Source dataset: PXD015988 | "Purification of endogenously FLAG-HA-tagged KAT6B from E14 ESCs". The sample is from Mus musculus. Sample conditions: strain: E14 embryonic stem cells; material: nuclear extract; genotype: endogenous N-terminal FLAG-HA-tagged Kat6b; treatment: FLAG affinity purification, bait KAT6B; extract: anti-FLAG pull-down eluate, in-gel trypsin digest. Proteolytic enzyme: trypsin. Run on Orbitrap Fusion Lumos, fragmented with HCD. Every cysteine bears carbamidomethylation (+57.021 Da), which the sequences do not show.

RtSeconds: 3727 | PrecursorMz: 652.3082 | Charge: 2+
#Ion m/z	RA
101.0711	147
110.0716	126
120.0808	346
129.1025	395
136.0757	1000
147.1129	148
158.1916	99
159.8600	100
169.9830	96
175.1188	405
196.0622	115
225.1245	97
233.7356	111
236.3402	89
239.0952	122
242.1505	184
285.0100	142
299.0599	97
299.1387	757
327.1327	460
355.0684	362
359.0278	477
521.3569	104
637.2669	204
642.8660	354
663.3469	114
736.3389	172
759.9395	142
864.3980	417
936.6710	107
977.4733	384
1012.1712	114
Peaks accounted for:
- 101.07: immonium Q
- 136.08: immonium Y
- 175.12: y1
- 242.15: internal LQ
- 299.14: a2
- 327.13: b2
- 637.27: y5
- 736.34: y6
- 864.40: y7
- 977.47: y8
Proposed peptide: YYLQVCQSSR
Confidence: almost certain
Other contenders: -
Modifications: only the fixed ones | Error: -0.6 ppm | Share of listed intensity explained: 52% | Bonds covered: 5 of 9 | Source protein: Fanconi anemia group I protein homolog (Fanci, Q8K368) | Position in protein: 1180-1189 | Protein's organism: Mus musculus | Measured neutral mass: 1302.602 Da | Residues the ladder does not order: C6-S9